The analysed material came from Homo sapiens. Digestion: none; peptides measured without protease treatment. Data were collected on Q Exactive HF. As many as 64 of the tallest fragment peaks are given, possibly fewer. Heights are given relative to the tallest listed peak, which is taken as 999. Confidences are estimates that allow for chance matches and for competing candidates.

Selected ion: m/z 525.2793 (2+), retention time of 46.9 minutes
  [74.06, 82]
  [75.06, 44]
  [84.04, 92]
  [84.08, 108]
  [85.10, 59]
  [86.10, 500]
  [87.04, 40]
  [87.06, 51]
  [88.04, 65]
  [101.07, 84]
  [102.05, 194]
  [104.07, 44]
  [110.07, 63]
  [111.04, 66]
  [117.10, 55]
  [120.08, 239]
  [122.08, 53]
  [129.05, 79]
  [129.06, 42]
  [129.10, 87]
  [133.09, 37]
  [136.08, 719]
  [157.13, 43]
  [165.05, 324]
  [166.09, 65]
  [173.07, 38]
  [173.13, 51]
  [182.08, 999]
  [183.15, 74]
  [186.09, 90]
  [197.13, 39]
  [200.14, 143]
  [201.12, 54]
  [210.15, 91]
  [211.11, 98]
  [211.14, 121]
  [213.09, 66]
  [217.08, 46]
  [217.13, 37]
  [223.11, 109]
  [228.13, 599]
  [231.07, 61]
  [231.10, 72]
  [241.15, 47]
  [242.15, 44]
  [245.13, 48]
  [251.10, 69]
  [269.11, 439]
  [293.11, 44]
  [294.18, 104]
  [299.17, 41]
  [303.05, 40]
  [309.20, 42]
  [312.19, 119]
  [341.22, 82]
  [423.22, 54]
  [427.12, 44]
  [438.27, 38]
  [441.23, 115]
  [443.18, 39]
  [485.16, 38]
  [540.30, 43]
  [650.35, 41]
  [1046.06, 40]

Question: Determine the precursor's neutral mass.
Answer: Neutral mass = 2 × (m/z − 1.00728) = 1048.544 Da.

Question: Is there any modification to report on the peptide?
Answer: No modifications to list.

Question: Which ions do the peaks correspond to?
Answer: y1 +Y at 182.08, y2 +S at 269.11, b2 +VQ at 228.13, b3 +I at 341.22, b4 +P at 438.27, y2-H2O at 251.10, b2-NH3 at 211.11, a2 at 200.14, int. IP-CO at 183.15, int. IP at 211.14, int. TE-H2O at 213.09, int. ES at 217.08, int. TE at 231.10, int. QI at 242.15, int. PLT-H2O at 294.18, int. PLT at 312.19, int. PLTE at 441.23, T immonium at 74.06, E-H2O immonium at 84.04, L/I immonium at 86.10, Q immonium at 101.07, E immonium at 102.05, Y immonium at 136.08

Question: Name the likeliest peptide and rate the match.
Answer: VQIPLTESY [fairly confident]

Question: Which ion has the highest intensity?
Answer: The peak at m/z 182.08 is the ion y1, which here means the last residue (Y), charge 1+.